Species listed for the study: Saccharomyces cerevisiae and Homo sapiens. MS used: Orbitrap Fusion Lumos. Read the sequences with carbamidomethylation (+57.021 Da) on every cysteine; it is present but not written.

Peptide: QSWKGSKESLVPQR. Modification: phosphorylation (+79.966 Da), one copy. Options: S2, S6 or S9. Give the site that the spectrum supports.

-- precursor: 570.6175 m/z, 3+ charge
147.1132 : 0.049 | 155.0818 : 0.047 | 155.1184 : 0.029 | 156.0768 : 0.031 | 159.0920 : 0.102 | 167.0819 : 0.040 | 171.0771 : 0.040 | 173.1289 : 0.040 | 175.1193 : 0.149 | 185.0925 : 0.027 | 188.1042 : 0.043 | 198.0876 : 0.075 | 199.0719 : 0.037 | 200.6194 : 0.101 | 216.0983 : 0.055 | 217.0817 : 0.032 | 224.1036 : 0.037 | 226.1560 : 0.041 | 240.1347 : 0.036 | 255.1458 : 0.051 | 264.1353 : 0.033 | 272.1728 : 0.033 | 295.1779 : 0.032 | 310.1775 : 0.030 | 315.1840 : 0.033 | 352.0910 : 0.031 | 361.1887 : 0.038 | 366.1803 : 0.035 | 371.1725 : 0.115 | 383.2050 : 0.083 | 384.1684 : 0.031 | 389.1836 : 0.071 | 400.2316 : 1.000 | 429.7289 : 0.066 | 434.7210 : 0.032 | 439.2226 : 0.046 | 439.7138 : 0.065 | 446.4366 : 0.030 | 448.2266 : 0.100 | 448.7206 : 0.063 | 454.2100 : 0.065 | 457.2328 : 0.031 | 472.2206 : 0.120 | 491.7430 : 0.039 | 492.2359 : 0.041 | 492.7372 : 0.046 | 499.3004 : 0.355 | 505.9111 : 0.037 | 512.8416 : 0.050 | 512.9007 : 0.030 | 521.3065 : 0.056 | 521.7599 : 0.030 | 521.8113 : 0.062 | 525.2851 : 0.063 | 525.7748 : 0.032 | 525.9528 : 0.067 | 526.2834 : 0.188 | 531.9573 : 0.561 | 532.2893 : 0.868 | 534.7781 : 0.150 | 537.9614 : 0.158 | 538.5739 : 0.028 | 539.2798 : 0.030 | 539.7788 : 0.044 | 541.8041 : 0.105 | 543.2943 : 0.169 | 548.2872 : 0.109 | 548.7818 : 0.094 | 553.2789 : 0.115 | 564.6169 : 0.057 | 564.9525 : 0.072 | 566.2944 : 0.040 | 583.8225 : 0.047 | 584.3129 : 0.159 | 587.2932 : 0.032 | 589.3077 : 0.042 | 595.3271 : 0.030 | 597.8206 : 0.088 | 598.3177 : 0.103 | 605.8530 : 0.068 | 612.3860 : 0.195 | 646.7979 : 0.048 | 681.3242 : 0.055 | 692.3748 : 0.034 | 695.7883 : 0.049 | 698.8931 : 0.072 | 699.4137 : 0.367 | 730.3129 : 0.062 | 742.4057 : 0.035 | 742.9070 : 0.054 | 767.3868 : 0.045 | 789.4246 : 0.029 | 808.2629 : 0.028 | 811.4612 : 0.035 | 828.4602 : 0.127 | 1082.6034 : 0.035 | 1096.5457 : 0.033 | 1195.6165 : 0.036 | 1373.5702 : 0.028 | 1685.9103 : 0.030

Looking at y6 at 699.4137 and y7 at 828.4602, the match is with S6, not with S9. ion(s): b2 at 216.0983 and b5 at 587.2932 | fits: S6 | does not fit: S2. Answer: S6 (QSWKGS(+79.97)KESLVPQR).

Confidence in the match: confident
Fragment matches:
y1 175.1193
y3 400.2316
y3^2 200.6194
y4 499.3004
y5 612.3860
y6 699.4137
y7 828.4602
b2 216.0983
b5 587.2932
y3-17 383.2050
y9-18^2 553.2789
y10-98 1082.6034
y10-98^2 541.8041
y11-98^2 605.8530
y12-98^2 698.8931
y13-98^2 742.4057
b2-18 198.0876
b2-17 199.0719
b3-18 384.1684
b8-98^2 457.2328
a2 188.1042
parent-98^3 537.9614
parent-18^3 564.6169
ES internal 217.0817
WK internal 315.1840
imm. W 159.0920
parent-18^3 iso1 564.9525
y13-98^2 iso1 742.9070